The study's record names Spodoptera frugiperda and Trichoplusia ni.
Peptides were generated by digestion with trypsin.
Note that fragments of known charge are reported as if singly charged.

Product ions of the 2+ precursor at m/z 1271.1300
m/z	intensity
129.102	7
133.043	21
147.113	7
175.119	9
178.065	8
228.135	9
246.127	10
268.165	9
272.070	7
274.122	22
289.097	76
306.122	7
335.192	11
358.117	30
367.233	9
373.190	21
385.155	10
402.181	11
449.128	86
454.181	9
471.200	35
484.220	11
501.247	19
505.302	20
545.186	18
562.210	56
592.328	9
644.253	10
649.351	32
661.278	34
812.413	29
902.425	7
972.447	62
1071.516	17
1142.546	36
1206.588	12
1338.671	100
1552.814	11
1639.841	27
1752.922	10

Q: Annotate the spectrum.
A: y1 147.11; y3 335.19; y5 505.30; y6 592.33; y7 649.35; y8 812.41; y9 972.45; y10 1071.52; y11 1142.55; y13 1338.67; y15 1552.81; y16 1639.84; y17 1752.92; b2 289.10; b3 449.13; b4 562.21; b5 661.28; b7 902.43; y1-H2O 129.10; b2-NH3 272.07; b4-NH3 545.19; b5-NH3 644.25; a1 133.04; internal-VQ 228.14; internal-C(cam)L-CO 246.13; internal-PVA 268.17; internal-C(cam)L 274.12; internal-PVAV 367.23; internal-C(cam)LV 373.19; internal-QC(cam)L 402.18; internal-QC(cam)LV 501.25

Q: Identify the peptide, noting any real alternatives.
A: C(cam)QC(cam)LVQLSTLPVAVC(cam)YGSGLTSK (confident, 99%)